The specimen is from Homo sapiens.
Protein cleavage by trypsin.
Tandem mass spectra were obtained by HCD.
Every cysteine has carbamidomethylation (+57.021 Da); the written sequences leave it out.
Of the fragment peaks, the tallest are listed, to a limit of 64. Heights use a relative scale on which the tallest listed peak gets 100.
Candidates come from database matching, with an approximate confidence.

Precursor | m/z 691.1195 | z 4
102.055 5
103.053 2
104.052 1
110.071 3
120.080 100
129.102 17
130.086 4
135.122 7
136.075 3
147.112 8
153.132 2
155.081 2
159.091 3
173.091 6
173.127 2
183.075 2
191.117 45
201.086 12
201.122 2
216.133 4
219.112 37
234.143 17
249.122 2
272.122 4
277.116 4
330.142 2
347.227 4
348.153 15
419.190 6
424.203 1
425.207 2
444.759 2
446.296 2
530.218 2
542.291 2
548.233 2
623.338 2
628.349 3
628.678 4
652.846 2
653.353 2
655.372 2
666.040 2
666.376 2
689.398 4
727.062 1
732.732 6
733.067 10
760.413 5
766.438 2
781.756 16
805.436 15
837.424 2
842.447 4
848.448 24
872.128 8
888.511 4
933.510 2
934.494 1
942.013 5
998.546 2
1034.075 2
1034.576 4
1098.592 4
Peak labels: y1 (147.112), y2 (234.143), y3 (347.227), y4 (446.296), y7 (760.413), y8 (888.511), y8 2+ (444.759), y12 2+ (623.338), y18 2+ (942.013), y18 3+ (628.349), y19 3+ (666.040), y20 2+ (1034.075), y21 2+ (1098.592), y21 3+ (732.732), y22 3+ (781.756), y23 3+ (805.436), y24 3+ (848.448), y25 3+ (872.128), b2 (219.112), b3 (348.153), b4 (419.190), y1-H2O (129.102), y1-NH3 (130.086), y2-H2O (216.133), y18-NH3 2+ (933.510), b3-H2O (330.142), a2 (191.117), int. AE-CO (173.091), int. IS-CO (173.127), int. AE-H2O (183.075), int. AE (201.086), int. IS (201.122), int. FE-CO (249.122), int. AEA (272.122), int. FE (277.116), imm E (102.055), imm F (120.080), y18 3+ isotope (628.678), y19 3+ isotope (666.376), y21 3+ isotope (733.067), y20 2+ isotope (1034.576)
Proposed peptides:
#1 FAEAFEAIPRALAENSGVKANEVISK 99%
Mods: none; Elemental formula: C123H197N33O39; Intensity explained: 89%; Backbone bonds with an ion: 15 of 25; Precursor neutral mass: 2760.449 Da; Residues the ladder does not order: P9-E14, N15-V18, A20-E22